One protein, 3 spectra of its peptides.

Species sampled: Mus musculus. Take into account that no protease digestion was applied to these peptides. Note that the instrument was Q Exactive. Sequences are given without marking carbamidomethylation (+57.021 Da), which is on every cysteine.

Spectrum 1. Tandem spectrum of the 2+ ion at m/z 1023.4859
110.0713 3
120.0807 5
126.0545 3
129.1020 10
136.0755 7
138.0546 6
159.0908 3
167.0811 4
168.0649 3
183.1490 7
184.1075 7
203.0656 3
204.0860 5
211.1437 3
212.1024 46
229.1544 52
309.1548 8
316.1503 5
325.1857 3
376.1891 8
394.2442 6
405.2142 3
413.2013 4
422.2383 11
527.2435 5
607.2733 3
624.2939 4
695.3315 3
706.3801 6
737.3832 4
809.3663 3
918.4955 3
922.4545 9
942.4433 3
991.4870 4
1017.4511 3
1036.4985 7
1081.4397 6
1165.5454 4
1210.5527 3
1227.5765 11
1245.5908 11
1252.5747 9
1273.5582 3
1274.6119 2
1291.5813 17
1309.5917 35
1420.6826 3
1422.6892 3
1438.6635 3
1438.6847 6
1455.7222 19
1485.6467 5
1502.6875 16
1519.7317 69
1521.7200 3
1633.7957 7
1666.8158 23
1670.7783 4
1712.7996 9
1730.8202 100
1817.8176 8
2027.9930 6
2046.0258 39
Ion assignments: int. PN-CO at 184.1075, b(2)+ at 203.0656, y(2)-H2O+ at 211.1437, int. PN at 212.1024, y(2)+ at 229.1544, int. PNP at 309.1548, b(3)+ at 316.1503, int. IPN at 325.1857, y(3)+ at 376.1891, b(4)+ at 413.2013, int. IPNP at 422.2383, b(5)+ at 527.2435, b(6)-NH3+ at 607.2733, b(6)+ at 624.2939, y(6)+ at 706.3801, b(7)+ at 737.3832, y(8)+ at 922.4545, precursor-CH4SO++ at 991.4870, y(9)+ at 1036.4985, y(10)+ at 1165.5454, y(12)-CH4SO+ at 1245.5908, y(11)+ at 1252.5747, y(12)-H2O+ at 1291.5813, y(12)+ at 1309.5917, y(13)+ at 1422.6892, y(14)-CH4SO+ at 1455.7222, y(14)-NH3+ at 1502.6875, y(14)+ at 1519.7317, y(16)-CH4SO+ at 1666.8158, b(16)+ at 1670.7783, y(16)-H2O+ at 1712.7996, y(16)+ at 1730.8202, b(17)+ at 1817.8176
Rank 1: SDIPNPIGSENSEKTTM[+15.9949]PL
Confidence: 99%

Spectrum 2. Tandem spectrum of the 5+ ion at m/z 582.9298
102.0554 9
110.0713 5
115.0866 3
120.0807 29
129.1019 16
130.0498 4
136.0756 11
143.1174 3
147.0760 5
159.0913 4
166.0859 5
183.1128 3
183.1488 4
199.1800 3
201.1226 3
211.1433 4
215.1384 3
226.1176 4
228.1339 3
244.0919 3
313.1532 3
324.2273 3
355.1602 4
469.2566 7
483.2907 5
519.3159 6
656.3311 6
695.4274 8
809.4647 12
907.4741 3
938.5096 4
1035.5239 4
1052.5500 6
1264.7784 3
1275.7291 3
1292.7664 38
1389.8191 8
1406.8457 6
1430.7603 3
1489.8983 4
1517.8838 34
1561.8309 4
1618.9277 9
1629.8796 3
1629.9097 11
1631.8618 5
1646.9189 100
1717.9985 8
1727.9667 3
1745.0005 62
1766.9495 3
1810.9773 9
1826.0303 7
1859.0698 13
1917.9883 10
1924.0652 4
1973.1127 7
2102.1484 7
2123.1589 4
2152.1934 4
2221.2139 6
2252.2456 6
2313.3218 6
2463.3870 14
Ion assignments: Imm-E at 102.0554, Imm-H at 110.0713, Imm-F at 120.0807, y(1)+ at 166.0859, int. PI-CO at 183.1488, int. PI at 211.1433, int. PQ at 226.1176, int. LN at 228.1339, int. NE at 244.0919, y(2)+ at 313.1532, int. PQE at 355.1602, y(3)+ at 469.2566, b(4)+ at 519.3159, y(5)+ at 695.4274, y(6)+ at 809.4647, y(7)+ at 938.5096, y(8)-NH3+ at 1035.5239, y(8)+ at 1052.5500, a(11)+ at 1264.7784, b(11)-NH3+ at 1275.7291, b(11)+ at 1292.7664, b(12)+ at 1389.8191, b(13)+ at 1517.8838, a(14)+ at 1618.9277, b(14)+ at 1646.9189, b(15)-H2O+ at 1727.9667, b(16)+ at 1859.0698, b(17)+ at 1973.1127, b(18)+ at 2102.1484
Rank 1: RPKHPIKHQGLPQEVLNENLLRFF
Confidence: 99%

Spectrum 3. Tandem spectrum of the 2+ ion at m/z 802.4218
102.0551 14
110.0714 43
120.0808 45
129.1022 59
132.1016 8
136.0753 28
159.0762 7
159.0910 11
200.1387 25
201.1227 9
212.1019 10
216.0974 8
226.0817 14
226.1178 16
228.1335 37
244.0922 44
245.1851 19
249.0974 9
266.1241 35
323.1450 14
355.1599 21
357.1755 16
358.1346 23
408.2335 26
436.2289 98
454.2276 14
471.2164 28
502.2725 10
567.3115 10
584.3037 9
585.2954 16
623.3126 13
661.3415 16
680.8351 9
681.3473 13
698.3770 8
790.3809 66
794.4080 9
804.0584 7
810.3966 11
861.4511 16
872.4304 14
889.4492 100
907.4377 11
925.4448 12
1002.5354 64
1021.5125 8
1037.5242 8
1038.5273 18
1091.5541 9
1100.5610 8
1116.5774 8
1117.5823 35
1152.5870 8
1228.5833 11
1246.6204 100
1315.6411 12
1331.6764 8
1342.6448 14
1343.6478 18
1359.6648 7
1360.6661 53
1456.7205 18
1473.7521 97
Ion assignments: Imm-E at 102.0551, Imm-H at 110.0714, y(1)+ at 132.1016, y(2)+ at 245.1851, b(2)-NH3+ at 249.0974, b(2)+ at 266.1241, b(3)+ at 323.1450, int. PQE at 355.1599, int. QEV at 357.1755, int. NEN at 358.1346, a(4)+ at 408.2335, b(4)+ at 436.2289, int. PQEV at 454.2276, int. LNEN at 471.2164, int. PQEVL at 567.3115, y(5)-H2O+ at 584.3037, b(11)++ at 623.3126, b(6)+ at 661.3415, y(6)-NH3+ at 698.3770, b(7)+ at 790.3809, a(8)+ at 861.4511, b(8)-NH3+ at 872.4304, b(8)+ at 889.4492, b(9)+ at 1002.5354, b(10)+ at 1116.5774, b(11)-NH3+ at 1228.5833, b(12)-NH3+ at 1342.6448, b(12)-NH3+ M+1 at 1343.6478, b(12)+ at 1359.6648
Rank 1: HQGLPQEVLNENLL
Confidence: 99%

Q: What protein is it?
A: Alpha-S1-casein (CSN1S1, P02662, Bos taurus).

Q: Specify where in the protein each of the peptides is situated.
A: RPKHPIKHQGLPQEVLNENLLRFF (16-39), HQGLPQEVLNENLL (23-36), SDIPNPIGSENSEKTTMPL (195-213).

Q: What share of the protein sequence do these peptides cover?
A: Coverage = 43/214 residues = 20%.